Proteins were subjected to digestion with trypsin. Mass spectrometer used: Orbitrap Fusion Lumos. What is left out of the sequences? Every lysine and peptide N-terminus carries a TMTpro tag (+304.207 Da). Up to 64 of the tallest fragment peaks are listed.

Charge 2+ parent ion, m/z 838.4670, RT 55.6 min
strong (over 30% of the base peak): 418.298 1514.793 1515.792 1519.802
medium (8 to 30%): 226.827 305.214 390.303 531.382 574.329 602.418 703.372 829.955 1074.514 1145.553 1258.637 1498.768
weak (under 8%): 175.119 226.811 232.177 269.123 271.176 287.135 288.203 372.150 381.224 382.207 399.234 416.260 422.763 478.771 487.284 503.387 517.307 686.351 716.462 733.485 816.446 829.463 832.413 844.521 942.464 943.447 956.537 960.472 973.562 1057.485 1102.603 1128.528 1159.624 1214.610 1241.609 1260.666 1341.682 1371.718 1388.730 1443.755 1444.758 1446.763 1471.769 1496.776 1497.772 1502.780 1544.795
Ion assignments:
175.12: y1+
269.12: int GTQ-H2O
271.18: y2-NH3+
287.14: int GTQ
288.20: y2+
305.21: cleaved tag
372.15: int NQE
390.30: a1+
399.23: y3-NH3+
416.26: y3+
418.30: b1+
503.39: a2+
517.31: y4+
531.38: b2+
574.33: y5+
602.42: b3+
686.35: y6-NH3+
703.37: y6+
716.46: b4+
829.46: parent-H2O++
829.96: parent-NH3++
832.41: y7+
844.52: b5+
942.46: y8-H2O+
943.45: y8-NH3+
956.54: b6-NH3+
960.47: y8+
973.56: b6+
1057.49: y9-NH3+
1074.51: y9+
1102.60: b7+
1128.53: y10-NH3+
1145.55: y10+
1159.62: b8+
1241.61: y11-NH3+
1258.64: y11+
1260.67: b9+
1388.73: b10+
Shortlist:
1. LLANQEEGTQIR (prob. 0.99)
Mods: only the fixed ones
Molecular formula: C65[13C]7H123N19[15N]2O24
Monoisotopic mass: 1674.9225 Da
Precursor error: -1.8 ppm
Intensity explained: 49%
Bond coverage: 11 of 11
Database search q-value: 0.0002
Measured neutral mass: 1674.919 Da
Order not shown by the fragments: none